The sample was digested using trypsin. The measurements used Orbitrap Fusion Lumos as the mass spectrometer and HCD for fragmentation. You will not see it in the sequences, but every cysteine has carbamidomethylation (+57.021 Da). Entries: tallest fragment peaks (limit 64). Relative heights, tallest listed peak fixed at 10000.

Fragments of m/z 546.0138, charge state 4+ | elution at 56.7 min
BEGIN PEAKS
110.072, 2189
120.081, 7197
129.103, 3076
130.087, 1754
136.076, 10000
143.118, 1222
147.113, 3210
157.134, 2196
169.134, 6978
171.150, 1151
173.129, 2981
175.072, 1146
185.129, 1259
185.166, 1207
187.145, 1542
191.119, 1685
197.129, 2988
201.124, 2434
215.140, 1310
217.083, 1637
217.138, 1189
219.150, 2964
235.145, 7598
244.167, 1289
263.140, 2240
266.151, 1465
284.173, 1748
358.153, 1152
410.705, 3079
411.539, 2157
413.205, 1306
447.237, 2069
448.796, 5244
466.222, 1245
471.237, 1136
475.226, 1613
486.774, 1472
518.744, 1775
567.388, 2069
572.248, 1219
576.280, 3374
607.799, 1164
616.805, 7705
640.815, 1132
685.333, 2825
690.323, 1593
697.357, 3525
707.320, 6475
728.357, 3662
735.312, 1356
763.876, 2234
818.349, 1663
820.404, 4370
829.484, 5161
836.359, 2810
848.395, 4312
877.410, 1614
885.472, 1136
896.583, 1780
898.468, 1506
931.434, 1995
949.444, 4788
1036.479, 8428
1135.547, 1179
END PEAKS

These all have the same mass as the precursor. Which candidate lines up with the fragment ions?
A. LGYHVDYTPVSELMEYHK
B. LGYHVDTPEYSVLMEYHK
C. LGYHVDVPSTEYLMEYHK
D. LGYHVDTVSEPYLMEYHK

Candidate A. Matched b and y fragment ions: 17 for A, 10 for B, 10 for C and 10 for D.

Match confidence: near certain, 99%
Matched peaks:
110.072 → Imm-H
129.103 → y1-H2O
130.087 → y1-NH3
136.076 → Imm-Y
143.118 → a2
147.113 → y1
169.134 → internal PV-CO
197.129 → internal PV
217.083 → internal SE
284.173 → y2
358.153 → internal GYH
410.705 → y6(2+)
411.539 → y10(3+)
413.205 → internal PVSE
447.237 → y3
466.222 → b8-H2O(2+)
471.237 → b4
475.226 → b8(2+)
518.744 → y8(2+)
576.280 → y4
607.799 → b11-H2O(2+)
616.805 → b11(2+)
685.333 → b6
707.320 → y5
820.404 → y6
848.395 → b7
931.434 → b8-H2O
949.444 → b8
1036.479 → y8
1135.547 → y9